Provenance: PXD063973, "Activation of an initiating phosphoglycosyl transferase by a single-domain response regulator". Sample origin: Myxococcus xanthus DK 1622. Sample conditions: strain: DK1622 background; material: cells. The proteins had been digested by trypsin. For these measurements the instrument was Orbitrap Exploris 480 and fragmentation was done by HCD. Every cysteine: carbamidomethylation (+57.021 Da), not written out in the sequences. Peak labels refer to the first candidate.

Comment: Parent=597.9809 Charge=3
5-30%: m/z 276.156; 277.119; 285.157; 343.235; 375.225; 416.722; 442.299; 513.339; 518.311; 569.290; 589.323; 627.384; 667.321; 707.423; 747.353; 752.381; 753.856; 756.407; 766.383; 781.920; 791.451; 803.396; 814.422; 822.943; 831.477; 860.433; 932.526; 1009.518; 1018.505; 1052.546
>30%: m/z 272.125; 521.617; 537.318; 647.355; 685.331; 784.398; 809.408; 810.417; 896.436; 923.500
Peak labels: 285.157 [int(NAV)]; 343.235 [y3]; 442.299 [y4]; 513.339 [y5]; 627.384 [y6]; 647.355 [y12-H2O^2]; 667.321 [b12-NH3^2]; 747.353 [b6]; 766.383 [b14-NH3^2]; 814.422 [b15-H2O^2]; 822.943 [y15^2]; 831.477 [y8]; 860.433 [b7]; 932.526 [y9]; 1018.505 [b9]
Best hit: FGYLHELTGFNAVVPK
P(correct): 0.90
Modifications: none
Theoretical neutral mass: 1790.9356 Da
Bond coverage: 9 of 15
Protein: Iron compound ABC transporter, periplasmic iron compound-binding protein (MXAN_6000, Q1CZN8)
Residues: 196-211
Residues the ladder does not order: G2-E6, V14-K16
Looks chimeric with: HTIFGEVLSGYDVVEK (3+), giving 276.156 [y2]; 375.225 [y3]; 589.323 [y5]; 685.331 [b6]; 752.381 [y6]; 784.398 [b7]; 809.408 [y7]; 896.436 [y8]; 1009.518 [y9]